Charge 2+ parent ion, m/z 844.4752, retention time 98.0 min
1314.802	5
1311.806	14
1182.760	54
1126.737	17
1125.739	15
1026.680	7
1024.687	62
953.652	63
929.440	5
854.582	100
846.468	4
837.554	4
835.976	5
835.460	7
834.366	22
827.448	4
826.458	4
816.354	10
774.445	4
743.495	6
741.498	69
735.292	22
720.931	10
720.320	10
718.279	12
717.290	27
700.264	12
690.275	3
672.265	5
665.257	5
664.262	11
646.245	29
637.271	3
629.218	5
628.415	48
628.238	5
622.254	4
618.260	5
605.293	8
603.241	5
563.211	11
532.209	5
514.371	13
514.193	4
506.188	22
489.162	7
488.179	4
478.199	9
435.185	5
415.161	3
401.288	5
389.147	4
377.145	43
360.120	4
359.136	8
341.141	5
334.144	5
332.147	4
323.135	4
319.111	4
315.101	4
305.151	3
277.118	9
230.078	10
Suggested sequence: NDFEGTAVLINLLLR
Conf.: high, 99%
Close rivals: -
PTMs: none
Molecular formula: C76H126N20O23
Theoretical neutral mass: 1686.9305 Da
Precursor mass error: +3.2 ppm
Explained intensity: 81%
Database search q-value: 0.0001
Residues the ladder does not order: N1-D2, L13-R15
Peak annotations: 230.08 is b2, 277.12 is int(FE), 359.14 is b3-H2O, 360.12 is b3-NH3, 377.15 is b3, 401.29 is y3, 435.19 is int(FEGT), 488.18 is b4-H2O, 489.16 is b4-NH3, 506.19 is b4, 514.37 is y4, 563.21 is b5, 628.42 is y5, 646.25 is b6-H2O, 664.26 is b6, 717.29 is b7-H2O, 720.93 is y13-H2O++, 735.29 is b7, 741.50 is y6, 816.35 is b8-H2O, 834.37 is b8, 835.46 is p-H2O++, 837.55 is y7-NH3, 854.58 is y7, 929.44 is b9-H2O, 953.65 is y8, 1024.69 is y9, 1125.74 is y10, 1126.74 is y10 isotope, 1182.76 is y11, 1311.81 is y12

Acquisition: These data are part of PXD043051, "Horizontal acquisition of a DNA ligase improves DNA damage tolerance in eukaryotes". Species: Adineta vaga. The protein sample was treated with trypsin for digestion. Instrument: timsTOF Pro.